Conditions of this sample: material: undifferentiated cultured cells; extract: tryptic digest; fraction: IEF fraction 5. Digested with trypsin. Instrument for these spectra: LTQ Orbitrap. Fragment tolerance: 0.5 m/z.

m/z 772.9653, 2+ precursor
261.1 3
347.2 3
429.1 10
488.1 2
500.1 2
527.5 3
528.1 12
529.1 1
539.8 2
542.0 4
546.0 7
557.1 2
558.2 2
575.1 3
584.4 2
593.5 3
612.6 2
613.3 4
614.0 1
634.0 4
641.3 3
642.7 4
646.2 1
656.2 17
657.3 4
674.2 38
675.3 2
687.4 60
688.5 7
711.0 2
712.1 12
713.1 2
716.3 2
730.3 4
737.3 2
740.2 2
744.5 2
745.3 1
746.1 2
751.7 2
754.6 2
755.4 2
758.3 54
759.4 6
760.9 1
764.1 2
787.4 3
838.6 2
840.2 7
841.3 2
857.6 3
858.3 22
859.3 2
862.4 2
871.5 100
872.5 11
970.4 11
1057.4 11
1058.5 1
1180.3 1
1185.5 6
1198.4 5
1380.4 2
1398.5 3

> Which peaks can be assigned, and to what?
y3 347.2
y7 687.4
y8 758.3
y9 871.5
y10 970.4
y11 1057.4
y12 1185.5
y13(2+) 642.7
b2 261.1
b4 488.1
b5 575.1
b6 674.2
b7 787.4
b8 858.3
b12 1198.4
b14 1398.5
y4-NH3 429.1
b6-H2O 656.2
b8-H2O 840.2
b6+i 675.3
y7+i 688.5
y8+i 759.4
b8+i 859.3
y9+i 872.5
y11+i 1058.5

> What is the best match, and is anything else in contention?
FLVQSVIAPSGVTVK
Estimated confidence: secure

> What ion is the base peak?
Ion y9 is the peak at m/z 871.5: the last 9 residues (IAPSGVTVK), charge 1+.